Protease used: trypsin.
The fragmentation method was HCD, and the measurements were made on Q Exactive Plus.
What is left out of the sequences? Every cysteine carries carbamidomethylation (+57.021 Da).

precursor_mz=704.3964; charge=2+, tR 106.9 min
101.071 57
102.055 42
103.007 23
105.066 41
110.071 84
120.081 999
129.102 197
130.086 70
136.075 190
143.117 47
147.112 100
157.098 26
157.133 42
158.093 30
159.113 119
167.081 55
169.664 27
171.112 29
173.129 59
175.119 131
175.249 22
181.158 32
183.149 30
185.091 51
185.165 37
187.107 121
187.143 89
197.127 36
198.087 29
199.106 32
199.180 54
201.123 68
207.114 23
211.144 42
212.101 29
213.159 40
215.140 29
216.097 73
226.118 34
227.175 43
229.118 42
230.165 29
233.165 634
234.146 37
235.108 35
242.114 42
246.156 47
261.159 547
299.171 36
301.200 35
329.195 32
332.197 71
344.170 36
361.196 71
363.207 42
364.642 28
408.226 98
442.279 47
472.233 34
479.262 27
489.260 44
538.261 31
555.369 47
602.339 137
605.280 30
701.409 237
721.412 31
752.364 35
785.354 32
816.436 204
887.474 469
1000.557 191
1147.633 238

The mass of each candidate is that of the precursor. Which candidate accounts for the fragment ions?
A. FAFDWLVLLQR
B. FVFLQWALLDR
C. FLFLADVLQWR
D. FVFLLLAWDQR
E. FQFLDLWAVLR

Answer: C
Matches among the b and y ions: 1 for A, 1 for B, 11 for C, 1 for D and 1 for E.

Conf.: 0.99
Peak labels: 175.12 [y1] | 361.20 [y2] | 489.26 [y3] | 602.34 [y4] | 701.41 [y5] | 816.44 [y6] | 887.47 [y7] | 1000.56 [y8] | 1147.63 [y9] | 261.16 [b2] | 408.23 [b3] | 158.09 [y1-NH3] | 344.17 [y2-NH3] | 472.23 [y3-NH3] | 233.17 [a2] | 185.17 [int VL-CO] | 213.16 [int VL] | 332.20 [int FLA] | 101.07 [Q immonium] | 120.08 [F immonium]